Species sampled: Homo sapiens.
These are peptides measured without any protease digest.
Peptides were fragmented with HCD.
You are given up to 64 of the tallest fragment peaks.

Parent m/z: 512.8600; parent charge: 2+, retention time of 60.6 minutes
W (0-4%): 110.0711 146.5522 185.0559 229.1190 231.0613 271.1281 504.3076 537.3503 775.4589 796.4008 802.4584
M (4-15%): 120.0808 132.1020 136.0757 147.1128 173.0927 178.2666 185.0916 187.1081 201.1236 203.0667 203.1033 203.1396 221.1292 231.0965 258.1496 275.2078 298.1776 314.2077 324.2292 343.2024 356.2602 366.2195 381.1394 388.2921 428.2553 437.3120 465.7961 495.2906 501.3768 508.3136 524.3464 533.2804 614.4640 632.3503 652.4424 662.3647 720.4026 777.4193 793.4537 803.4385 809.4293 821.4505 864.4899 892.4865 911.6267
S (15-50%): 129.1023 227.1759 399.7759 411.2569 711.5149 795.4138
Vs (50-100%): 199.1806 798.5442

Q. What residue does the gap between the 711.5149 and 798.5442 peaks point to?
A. The gap comes to 87.0293. The residue that fits is serine (S), residue mass 87.0320.

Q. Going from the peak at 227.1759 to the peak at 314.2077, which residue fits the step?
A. They sit 87.0318 apart, and that matches serine (S) (residue mass 87.0320).

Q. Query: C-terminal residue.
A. Residue: lysine (K).

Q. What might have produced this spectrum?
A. LISPIILKK
Confidence in the match: 99%
Not ruled out: none

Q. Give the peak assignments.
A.
- 129.1023: y1-H2O
- 147.1128: y1
- 185.0916: int SP
- 199.1806: a2
- 201.1236: int IS
- 227.1759: b2
- 275.2078: y2
- 298.1776: int ISP
- 314.2077: b3
- 324.2292: int PII
- 356.2602: y6²⁺
- 388.2921: y3
- 399.7759: y7²⁺
- 411.2569: b4
- 437.3120: int PIIL
- 501.3768: y4
- 524.3464: b5
- 614.4640: y5
- 711.5149: y6
- 798.5442: y7
- 911.6267: y8

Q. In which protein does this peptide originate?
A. Lysine-specific demethylase 4B (KDM4B, O94953), residues 245 to 253.

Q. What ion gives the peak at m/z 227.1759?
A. At m/z 227.1759: b2, corresponding to the first 2 residues (LI), charge 1+.

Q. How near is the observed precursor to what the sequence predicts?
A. m/z calculated: 512.8601. Resulting error: -0.2 ppm.

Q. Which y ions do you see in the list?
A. y1, y2, y3, y4, y5, y6, y7 and y8.